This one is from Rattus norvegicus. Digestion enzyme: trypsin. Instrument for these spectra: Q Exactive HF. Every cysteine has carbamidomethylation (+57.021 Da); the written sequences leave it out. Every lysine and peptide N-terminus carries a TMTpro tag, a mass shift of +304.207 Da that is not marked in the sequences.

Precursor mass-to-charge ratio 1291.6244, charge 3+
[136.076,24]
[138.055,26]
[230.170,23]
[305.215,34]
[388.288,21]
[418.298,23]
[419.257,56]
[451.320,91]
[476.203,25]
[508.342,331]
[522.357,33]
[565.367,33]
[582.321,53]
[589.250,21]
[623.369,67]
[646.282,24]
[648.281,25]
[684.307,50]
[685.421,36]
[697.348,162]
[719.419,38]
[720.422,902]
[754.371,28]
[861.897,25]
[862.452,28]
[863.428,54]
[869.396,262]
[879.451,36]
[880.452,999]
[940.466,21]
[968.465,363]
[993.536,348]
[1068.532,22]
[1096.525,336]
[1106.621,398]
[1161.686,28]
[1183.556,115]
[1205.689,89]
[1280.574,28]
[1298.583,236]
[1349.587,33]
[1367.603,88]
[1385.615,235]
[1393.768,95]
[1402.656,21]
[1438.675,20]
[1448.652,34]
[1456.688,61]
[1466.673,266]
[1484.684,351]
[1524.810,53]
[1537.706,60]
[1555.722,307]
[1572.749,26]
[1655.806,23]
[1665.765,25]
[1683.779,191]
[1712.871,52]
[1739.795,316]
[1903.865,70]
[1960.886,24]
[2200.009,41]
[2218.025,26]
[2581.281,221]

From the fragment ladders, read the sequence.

Precursor m/z 1291.6244, charge 3+, neutral mass 3871.851 Da.

y ions in order from the C-terminus, measured from water plus a proton (19.018):
y1 451.320: +432.302 = K(+304.21)
y2 508.342: +57.022 = G
y3 623.369: +115.027 = D
y4 720.422: +97.053 = P
y5 880.452: +160.030 = C(+57.02)
y6 993.536: +113.084 = L/I
y7 1106.621: +113.085 = L/I
y8 1205.689: +99.068 = V
y10 1393.768: +188.079 = a mass that would fit G + M, or S + T
y11 1524.810: +131.042 = M
y13 1712.871: +188.061 = a mass that would fit G + M, or S + T
Interval from the last y ion to the full peptide (MH+): 2159.99 = a gap of unknown composition

b series from the N-terminal end, starting value H+ (1.007):
b1 419.257: +418.250 = N with the terminal +304.21
b2 582.321: +163.064 = Y
b3 697.348: +115.027 = D
b4 754.371: +57.023 = G
b5 869.396: +115.025 = D
b6 968.465: +99.069 = V
b7 1096.525: +128.060 = Q
b8 1183.556: +87.031 = S
b9 1298.583: +115.027 = D
b10 1385.615: +87.032 = S
b11 1484.684: +99.069 = V
b12 1555.722: +71.038 = A
b13 1683.779: +128.057 = Q
b15 1903.865: +220.086 = a mass that would fit G + Y
b16 1960.886: +57.021 = G
b ion 2218.025: +257.139 = a mass that would fit R + T

The complement of y 1712.871 lies 200.11 from b 1960.886: a mass that would fit L/I + S, or T + V
The complement of y 1712.871 lies 57.03 from b 2218.025: G
The complement of y 1524.810 lies 131.03 from b 2218.025: M

Together the steps give NYDGDVQSDSVAQ[220.086]G[200.11]GMM[188.079]VLLCPDGK, with each open stretch written as its mass. I and L are not distinguished.

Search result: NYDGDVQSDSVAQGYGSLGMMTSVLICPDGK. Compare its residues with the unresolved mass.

- GY: calculated 220.085, observed 220.086
- SL: calculated 200.116, observed 200.11
- TS: calculated 188.080, observed 188.079
Calculated mass 3871.856 Da; observed 3871.851 Da.

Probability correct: 99%
Assigned peaks: imm. Y (136.076), intact tag (305.215), b1 (419.257), y1 (451.320), y2 (508.342), b2 (582.321), y3 (623.369), b3 (697.348), y4 (720.422), b4 (754.371), y5-NH3 (863.428), b5 (869.396), y5 (880.452), a6 (940.466), b6 (968.465), y6 (993.536), a7 (1068.532), b7 (1096.525), y7 (1106.621), b8 (1183.556), y8 (1205.689), b9-H2O (1280.574), b9 (1298.583), b10-H2O (1367.603), b10 (1385.615), y10 (1393.768), a11 (1456.688), b11-H2O (1466.673), b11 (1484.684), y11 (1524.810), b12-H2O (1537.706), b12 (1555.722), b13-H2O (1665.765), b13 (1683.779), y13 (1712.871), b15 (1903.865), b16 (1960.886), b19-H2O (2200.009), b19 (2218.025)